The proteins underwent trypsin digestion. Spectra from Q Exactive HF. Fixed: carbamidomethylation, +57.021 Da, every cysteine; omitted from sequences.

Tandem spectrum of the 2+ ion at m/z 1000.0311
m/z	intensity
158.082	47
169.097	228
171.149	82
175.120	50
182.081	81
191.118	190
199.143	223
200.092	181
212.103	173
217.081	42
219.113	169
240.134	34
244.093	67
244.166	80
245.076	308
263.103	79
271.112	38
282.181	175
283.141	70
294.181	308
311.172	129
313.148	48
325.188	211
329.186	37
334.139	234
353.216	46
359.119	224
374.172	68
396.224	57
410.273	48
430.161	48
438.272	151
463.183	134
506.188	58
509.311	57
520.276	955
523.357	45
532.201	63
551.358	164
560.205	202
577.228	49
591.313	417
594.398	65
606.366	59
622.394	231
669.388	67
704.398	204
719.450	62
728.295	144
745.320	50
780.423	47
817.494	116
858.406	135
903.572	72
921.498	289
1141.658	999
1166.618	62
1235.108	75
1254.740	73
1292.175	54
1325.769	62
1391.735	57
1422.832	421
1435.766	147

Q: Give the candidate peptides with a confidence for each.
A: AFDENPALPNLLLAPEFK, 99%

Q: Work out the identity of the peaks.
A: y2+ at 294.18 | y4+ at 520.28 | y5+ at 591.31 | y6+ at 704.40 | y7+ at 817.49 | y10+ at 1141.66 | y11+ at 1254.74 | y12+ at 1325.77 | y13+ at 1422.83 | b2+ at 219.11 | b3+ at 334.14 | b4+ at 463.18 | b5+ at 577.23 | b7+ at 745.32 | b8+ at 858.41 | b5-NH3+ at 560.21 | b7-NH3+ at 728.30 | b13-NH3+ at 1391.74 | a2+ at 191.12 | int PA at 169.10 | int NP at 212.10 | int DE-CO at 217.08 | int EN at 244.09 | int DE at 245.08 | int FD at 263.10 | int PAL at 282.18 | int NPA at 283.14 | int LPN at 325.19 | int DEN at 359.12 | int PEF at 374.17 | int NPAL at 396.22 | int LPNL at 438.27 | int FDEN at 506.19 | int PNLLL at 551.36 | int PNLLLA at 622.39

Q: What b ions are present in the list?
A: b2, b3, b4, b5, b7 and b8.

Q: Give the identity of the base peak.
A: That's y10+ at m/z 1141.658, in other words the last 10 residues (PNLLLAPEFK), charge 1+.

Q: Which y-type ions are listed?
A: y2, y4, y5, y6, y7, y10, y11, y12 and y13.

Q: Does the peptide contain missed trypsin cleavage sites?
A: Count: 0.